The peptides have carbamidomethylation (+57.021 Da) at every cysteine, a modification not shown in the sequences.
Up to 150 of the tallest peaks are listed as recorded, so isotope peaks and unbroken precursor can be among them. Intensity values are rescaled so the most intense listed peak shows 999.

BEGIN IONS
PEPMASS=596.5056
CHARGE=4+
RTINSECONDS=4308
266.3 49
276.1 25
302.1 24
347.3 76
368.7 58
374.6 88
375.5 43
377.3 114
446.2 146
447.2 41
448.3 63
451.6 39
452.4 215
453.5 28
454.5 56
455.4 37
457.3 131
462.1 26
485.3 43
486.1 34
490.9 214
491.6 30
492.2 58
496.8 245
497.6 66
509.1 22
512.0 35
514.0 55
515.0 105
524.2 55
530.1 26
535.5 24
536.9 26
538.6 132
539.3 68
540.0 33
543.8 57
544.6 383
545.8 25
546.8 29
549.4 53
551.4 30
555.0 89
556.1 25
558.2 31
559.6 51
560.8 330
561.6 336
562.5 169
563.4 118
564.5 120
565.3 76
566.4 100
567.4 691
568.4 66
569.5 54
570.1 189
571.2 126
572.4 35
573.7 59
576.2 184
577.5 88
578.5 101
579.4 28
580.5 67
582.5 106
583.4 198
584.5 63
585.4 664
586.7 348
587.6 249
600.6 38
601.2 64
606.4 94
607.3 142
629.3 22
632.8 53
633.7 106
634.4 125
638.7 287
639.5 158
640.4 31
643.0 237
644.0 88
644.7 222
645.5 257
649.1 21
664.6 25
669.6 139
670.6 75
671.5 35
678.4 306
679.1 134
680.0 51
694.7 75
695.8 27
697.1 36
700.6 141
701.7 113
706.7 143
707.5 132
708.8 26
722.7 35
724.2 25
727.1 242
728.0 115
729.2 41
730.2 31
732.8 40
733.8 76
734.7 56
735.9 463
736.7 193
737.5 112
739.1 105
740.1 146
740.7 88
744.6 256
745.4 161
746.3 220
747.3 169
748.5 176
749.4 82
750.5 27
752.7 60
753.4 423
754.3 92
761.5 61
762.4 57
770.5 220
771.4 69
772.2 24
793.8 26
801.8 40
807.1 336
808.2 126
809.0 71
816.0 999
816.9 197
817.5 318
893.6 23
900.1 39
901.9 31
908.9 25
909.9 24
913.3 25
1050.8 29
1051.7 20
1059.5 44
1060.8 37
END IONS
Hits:
1. QHMANEMAHYAADCWDGELK[Label:13C(6)] | firm, 99%
Modifications: a heavy SILAC label on K20
Chemical formula: C94[13C]6H145N29O33S3
Calculated monoisotopic mass: 2381.9923 Da
Mass error: +0.4 ppm
Bonds covered: 6 of 19
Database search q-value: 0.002
Source protein: Glycine--tRNA ligase 1, mitochondrial (GRS1, P38088)
Location: 384-403
Measured neutral mass: 2381.993 Da
Order not shown by the fragments: Q1-Y10, D13-C14, G17-K20
Peaks accounted for:
452.4 → y4
567.4 → y5
753.4 → y6
607.3 → b10++
643.0 → b11++
678.4 → b12++
816.0 → b14++
544.6 → b14+++
807.1 → b14-H2O++
377.3 → y3-H2O or y6++
457.3 → b8++ or y7++
515.0 → y8++ or y13+++
735.9 → y12++ or b13++
453.5 → y4 13C
568.4 → y5 13C
754.3 → y6 13C

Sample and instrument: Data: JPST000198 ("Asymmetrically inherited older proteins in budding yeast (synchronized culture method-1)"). The analysed material came from Saccharomyces cerevisiae. Experimental condition: material: daughter cells; treatment: alpha-factor synchronization; time: one cell cycle after G1 release; fraction: fraction 6. Enzymatic digestion was performed using trypsin. The instrument used was LTQ Orbitrap. The fragment scans are low resolution (about ±0.5 m/z).